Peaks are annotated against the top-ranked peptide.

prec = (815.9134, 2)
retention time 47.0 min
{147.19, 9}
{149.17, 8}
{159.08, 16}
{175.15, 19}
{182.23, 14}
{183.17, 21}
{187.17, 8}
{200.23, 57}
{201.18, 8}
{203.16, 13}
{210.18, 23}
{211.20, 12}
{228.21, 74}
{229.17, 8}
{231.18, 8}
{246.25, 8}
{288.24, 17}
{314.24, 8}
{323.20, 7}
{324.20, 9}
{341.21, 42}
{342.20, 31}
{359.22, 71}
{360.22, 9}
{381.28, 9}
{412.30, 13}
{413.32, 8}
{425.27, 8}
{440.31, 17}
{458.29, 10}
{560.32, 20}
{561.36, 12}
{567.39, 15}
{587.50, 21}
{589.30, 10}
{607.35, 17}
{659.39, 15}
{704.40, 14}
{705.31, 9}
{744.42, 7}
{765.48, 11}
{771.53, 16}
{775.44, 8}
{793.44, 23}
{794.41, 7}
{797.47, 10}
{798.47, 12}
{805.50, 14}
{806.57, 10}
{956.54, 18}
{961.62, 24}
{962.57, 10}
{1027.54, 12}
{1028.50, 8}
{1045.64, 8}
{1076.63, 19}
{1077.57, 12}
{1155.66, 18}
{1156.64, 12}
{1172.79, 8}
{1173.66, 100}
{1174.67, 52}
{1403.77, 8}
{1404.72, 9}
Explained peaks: 147.19 (y1), 381.28 (y3), 567.39 (y4), 704.40 (y5), 805.50 (y6), 961.62 (y8), 1076.63 (y9), 1173.66 (y10), 587.50 (y10++), 1403.77 (y12), 228.21 (b2), 359.22 (b3), 458.29 (b4), 1155.66 (y10-H2O), 210.18 (b2-H2O), 341.21 (b3-H2O), 440.31 (b4-H2O), 200.23 (a2), 798.47 (a8), 159.08 (imm. W), 360.22 (b3 isotope), 962.57 (y8 isotope), 1077.57 (y9 isotope), 1174.67 (y10 isotope), 1404.72 (y12 isotope)
Peptide: QVMVPN(+0.98)GVTHWYAK
Chance of being right: 0.90
Other candidates: n/a
Mods: deamidation on N6
Calculated mass: 1629.7973 Da
Precursor error: +9.1 ppm
Matched intensity: 59%
Bonds covered: 10 of 13
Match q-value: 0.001
Protein match: Acetyl-CoA carboxylase, putative (Tb08.10K10.720, Q57YR7)
Taxon: Trypanosoma brucei
Order taken from the database: Q1-V2, G7-V8, Y12-A13

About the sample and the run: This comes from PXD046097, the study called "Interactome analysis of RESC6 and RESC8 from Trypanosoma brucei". The specimen is from Trypanosoma brucei. Recorded for this sample: strain: procyclic form 29-13; material: mitochondrial extract; extract: streptavidin pulldown of biotinylated proteins; genotype: RESC6-TurboID, RESC14 RNAi. Digestion: trypsin. Data were collected with HCD fragmentation on Orbitrap Fusion Lumos. Fragment masses are of low resolution, good to about 0.5 m/z.